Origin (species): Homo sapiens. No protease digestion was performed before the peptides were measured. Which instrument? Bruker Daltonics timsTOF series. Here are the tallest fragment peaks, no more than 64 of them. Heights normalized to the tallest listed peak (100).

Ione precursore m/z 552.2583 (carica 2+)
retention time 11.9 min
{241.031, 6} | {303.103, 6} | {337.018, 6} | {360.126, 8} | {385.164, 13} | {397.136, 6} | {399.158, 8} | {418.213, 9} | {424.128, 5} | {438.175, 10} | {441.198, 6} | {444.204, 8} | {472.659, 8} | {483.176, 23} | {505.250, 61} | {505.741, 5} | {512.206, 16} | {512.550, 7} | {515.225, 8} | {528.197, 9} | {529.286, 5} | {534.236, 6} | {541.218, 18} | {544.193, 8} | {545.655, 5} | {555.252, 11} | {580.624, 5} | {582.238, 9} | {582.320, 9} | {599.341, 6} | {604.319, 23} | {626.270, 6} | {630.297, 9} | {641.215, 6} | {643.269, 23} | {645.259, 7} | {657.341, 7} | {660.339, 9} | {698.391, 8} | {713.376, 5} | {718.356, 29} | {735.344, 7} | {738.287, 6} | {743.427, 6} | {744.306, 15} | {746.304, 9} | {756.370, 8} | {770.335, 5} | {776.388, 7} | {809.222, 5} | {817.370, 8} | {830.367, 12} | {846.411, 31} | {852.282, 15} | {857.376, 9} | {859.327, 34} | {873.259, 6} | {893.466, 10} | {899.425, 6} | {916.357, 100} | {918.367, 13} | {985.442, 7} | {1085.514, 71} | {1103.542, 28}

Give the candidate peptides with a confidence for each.
1. QEQNVSGRW | secure

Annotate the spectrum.
mz,ion
418.213,y3
441.198,b8-H2O++
483.176,b4-NH3
505.250,y4
582.238,b5-NH3
604.319,y5
718.356,y6
846.411,y7
899.425,b8

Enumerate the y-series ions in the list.
y3, y4, y5, y6 and y7.

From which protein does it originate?
Gamma-interferon-inducible lysosomal thiol reductase (IFI30, P13284), residues 105 to 113.